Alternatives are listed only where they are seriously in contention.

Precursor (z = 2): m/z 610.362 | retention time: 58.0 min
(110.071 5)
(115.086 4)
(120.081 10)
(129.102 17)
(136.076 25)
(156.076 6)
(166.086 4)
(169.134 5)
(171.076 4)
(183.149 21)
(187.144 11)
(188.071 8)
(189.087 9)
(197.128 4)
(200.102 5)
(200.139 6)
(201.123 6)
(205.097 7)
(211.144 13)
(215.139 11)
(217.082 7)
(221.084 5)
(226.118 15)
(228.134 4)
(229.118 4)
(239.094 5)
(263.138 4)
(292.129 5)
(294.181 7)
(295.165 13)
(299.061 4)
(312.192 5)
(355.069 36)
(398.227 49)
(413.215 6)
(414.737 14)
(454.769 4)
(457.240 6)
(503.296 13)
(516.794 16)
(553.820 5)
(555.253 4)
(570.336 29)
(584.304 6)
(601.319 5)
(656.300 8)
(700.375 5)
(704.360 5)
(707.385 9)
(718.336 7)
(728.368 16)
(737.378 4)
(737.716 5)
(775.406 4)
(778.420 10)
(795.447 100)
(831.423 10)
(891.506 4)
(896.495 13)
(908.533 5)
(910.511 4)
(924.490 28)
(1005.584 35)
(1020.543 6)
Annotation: a2 at 187.144; b2-H2O at 197.128; b2 at 215.139; b3-H2O at 294.181; b3 at 312.192; y7^2+ at 398.227; y8^2+ at 454.769; y9^2+ at 503.296; y10^2+ at 553.820; y5 at 570.336; y7-NH3 at 778.420; y7 at 795.447; y8-NH3 at 891.506; y8 at 908.533; y9 at 1005.584
What it could be:
- LTPLPQPNRAL (confidence 0.99)
Molecular formula: C55H94N16O15 | Explained intensity: 40% | Bond coverage: 5 of 10 | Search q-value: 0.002 | Measured neutral mass: 1218.709 Da | Stretches of unproven order: P5-Q6, P7-L11

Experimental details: The sample derives from Homo sapiens. Conditions of this sample: extract: HLA-I bound peptides (immunoprecipitation). The peptides were not produced by a protease digestion step. Spectra were acquired by HCD fragmentation; the instrument was Orbitrap Fusion Lumos.